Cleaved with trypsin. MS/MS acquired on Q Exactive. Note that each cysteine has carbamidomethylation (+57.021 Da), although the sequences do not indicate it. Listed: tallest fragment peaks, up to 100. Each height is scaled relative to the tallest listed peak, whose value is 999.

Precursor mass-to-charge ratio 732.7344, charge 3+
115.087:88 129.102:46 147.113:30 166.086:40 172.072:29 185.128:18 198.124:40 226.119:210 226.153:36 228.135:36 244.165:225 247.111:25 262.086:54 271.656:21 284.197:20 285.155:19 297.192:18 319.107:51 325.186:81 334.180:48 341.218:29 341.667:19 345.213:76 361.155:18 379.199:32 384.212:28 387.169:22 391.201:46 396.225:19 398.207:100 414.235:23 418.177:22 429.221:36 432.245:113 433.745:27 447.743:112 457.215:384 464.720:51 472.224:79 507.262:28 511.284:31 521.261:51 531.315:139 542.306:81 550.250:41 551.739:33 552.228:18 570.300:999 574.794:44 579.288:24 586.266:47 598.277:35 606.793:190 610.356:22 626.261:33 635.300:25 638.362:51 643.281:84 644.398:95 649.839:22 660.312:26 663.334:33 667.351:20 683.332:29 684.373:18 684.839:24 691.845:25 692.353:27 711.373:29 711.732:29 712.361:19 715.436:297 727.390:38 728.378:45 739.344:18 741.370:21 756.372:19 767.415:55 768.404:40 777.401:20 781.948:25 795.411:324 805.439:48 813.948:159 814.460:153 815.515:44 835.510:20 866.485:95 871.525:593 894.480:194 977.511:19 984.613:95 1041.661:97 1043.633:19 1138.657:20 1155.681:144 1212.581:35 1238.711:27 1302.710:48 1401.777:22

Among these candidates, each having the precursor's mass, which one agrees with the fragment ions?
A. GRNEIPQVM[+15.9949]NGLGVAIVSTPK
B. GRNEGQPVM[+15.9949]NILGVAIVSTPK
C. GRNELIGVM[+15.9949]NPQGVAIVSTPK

Best fit: A
Matches (b and y ions) = 26 for A, 17 for B and 14 for C.

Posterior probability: 0.99
Fragment matches:
b5 570.300
y9 871.525
b4 457.215
b7 795.411
y7 715.436
y2 244.165
internal PQ 226.119
b8 894.480
b11 2+ 606.793
y16 2+ 813.948
y12 1155.681
y5 531.315
y4 432.245
b8 2+ 447.743
b7 2+ 398.207
a8 866.485
y6 644.398
y10 984.613
a5 542.306
internal PQV 325.186
internal PQVM[+15.9949] 472.224
y3 345.213
a7 767.415
internal M[+15.9949]N 262.086
b9 2+ 521.261
internal M[+15.9949]NG 319.107
y13 1302.710
b6 2+ 334.180
y16-NH3 2+ 805.439
internal PQVM[+15.9949]N 586.266
y1-H2O 129.102
internal PQ-CO 198.124
internal QV 228.135
a4 429.221
y2-H2O 226.153
b11-NH3 2+ 598.277
b11 1212.581
b12 2+ 663.334
y1 147.113
internal NG 172.072
internal LGVA 341.218
b13-NH3 2+ 683.332
y13-CH4SO 1238.711
b13 2+ isotope 692.353
b13 2+ 691.845
y16-CH4SO 2+ 781.948
internal VM[+15.9949] 247.111
y4-H2O 414.235
internal VM[+15.9949]NG 418.177
y14 1401.777
y12-NH3 1138.657
b6 667.351
b7-H2O 777.401
internal VAI 284.197
b9-CH4SO 977.511
internal NGL 285.155
internal VM[+15.9949]N 361.155
internal AI 185.128